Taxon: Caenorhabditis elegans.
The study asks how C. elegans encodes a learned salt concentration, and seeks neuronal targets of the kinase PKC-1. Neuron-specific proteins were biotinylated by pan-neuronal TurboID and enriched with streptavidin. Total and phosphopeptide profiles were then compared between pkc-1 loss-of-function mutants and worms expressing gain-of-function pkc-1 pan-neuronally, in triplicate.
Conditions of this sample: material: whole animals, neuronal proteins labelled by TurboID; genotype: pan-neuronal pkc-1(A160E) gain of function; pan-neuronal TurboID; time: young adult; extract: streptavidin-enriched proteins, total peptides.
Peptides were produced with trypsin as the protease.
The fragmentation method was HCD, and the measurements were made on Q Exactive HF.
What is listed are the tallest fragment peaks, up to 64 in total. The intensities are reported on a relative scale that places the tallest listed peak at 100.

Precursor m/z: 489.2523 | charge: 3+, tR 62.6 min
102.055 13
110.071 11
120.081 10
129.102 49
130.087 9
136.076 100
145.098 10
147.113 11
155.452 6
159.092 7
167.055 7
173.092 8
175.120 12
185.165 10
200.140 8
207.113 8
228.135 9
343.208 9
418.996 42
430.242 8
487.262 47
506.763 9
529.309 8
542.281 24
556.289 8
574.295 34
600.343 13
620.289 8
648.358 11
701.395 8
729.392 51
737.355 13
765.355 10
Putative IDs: {"RLATSAEYSGSAPR": "99%"}
PTMs: none | Monoisotopic mass: 1464.7321 Da | Precursor error: +2.0 ppm | Backbone bonds with an ion: 8 of 13 | Taxon: Caenorhabditis elegans | Precursor neutral mass: 1464.735 Da
Fragment assignments:
y1 175.12
y3 343.21
y4 430.24
y5 487.26
y6 574.30
y7 737.36
b5 529.31
b6 600.34
b7 729.39
y4-NH3²⁺ 207.11
y6-H2O 556.29
a7 701.40
internal AT-CO 145.10
internal AT 173.09
Imm-E 102.06
Imm-Y 136.08